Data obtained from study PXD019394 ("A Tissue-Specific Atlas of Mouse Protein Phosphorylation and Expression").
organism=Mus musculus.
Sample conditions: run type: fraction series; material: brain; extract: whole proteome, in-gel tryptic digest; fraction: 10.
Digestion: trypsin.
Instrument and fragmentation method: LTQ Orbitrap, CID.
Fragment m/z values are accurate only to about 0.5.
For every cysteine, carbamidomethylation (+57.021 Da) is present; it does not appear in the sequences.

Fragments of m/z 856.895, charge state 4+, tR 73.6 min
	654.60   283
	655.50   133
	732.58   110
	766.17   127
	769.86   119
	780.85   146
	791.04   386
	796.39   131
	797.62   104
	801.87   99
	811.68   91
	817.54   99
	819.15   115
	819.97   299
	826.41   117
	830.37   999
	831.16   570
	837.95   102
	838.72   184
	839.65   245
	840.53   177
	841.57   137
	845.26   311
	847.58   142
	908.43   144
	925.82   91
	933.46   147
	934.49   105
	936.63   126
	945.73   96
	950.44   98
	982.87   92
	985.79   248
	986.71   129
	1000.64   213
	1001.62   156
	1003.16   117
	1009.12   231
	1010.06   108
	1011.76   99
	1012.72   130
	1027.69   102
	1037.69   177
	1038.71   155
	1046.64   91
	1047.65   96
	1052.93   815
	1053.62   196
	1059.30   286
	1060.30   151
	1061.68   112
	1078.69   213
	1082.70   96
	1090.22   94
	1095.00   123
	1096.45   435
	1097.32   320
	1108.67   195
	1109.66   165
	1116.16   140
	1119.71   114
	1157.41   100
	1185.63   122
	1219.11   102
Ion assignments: y7 at 908.43, y9 +AE at 1108.67, y18²⁺ at 1061.68, y21²⁺ +EAN(+0.98) at 1219.11, y27³⁺ at 1052.93, b19²⁺ at 1095.00, y9 isotope at 1109.66
ID: HMMAFIEQEAN(+0.98)EKAEEIDAKAEEEFNIEK (70%) / HMMAFIEQ(+0.98)EANEKAEEIDAKAEEEFNIEK (10%) / anything else (20%)
Localization is not certain.
Neutral mass: 3423.551 Da